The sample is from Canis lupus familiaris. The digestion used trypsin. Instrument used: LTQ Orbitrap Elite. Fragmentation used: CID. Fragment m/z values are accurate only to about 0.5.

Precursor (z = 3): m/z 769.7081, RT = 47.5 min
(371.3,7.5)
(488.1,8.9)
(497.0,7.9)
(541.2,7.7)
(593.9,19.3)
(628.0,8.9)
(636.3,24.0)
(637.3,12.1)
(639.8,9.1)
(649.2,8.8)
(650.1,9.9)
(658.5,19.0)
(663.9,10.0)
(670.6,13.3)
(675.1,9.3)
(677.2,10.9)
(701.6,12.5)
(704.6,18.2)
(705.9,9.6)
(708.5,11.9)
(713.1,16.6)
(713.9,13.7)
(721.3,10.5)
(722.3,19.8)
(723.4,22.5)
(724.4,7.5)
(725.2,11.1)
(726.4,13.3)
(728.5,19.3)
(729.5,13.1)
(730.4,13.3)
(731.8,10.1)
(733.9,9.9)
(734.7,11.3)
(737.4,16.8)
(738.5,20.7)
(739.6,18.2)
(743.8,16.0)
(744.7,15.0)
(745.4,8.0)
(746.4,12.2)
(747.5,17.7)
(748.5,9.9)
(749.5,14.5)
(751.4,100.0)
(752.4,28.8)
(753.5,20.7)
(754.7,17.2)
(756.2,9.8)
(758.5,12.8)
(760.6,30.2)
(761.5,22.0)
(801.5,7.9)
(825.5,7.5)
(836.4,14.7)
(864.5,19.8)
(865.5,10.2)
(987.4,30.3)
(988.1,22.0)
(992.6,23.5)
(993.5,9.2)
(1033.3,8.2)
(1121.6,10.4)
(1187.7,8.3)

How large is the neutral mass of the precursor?
By the relation M = (m/z − 1.00728) × 3, M is 2306.102 Da.

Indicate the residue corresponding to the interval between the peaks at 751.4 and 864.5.
The spacing comes out at 113.1. That corresponds to leucine or isoleucine (L/I), residue mass 113.1.

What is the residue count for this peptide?
Residues: 21.

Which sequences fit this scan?
1. NQKDDLSGTNLEQIDPTFGSK (99%)

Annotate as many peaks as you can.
{"y6": 636.3, "y7": 751.4, "y8": 864.5, "y9": 992.6, "y9++": 497.0, "y10": 1121.6, "y12++": 675.1, "y19++": 1033.3, "b3": 371.3, "b7": 801.5, "b11++": 593.9, "b12++": 658.5, "b13++": 722.3, "b15++": 836.4, "y6 13C": 637.3, "y7 13C": 752.4, "y8 13C": 865.5, "y9 13C": 993.5}

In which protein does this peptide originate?
Solute carrier family 3 member 2 (SLC3A2, A0A8C0MLF6), residues 169 to 189 (other genes whose proteins hold it: 2).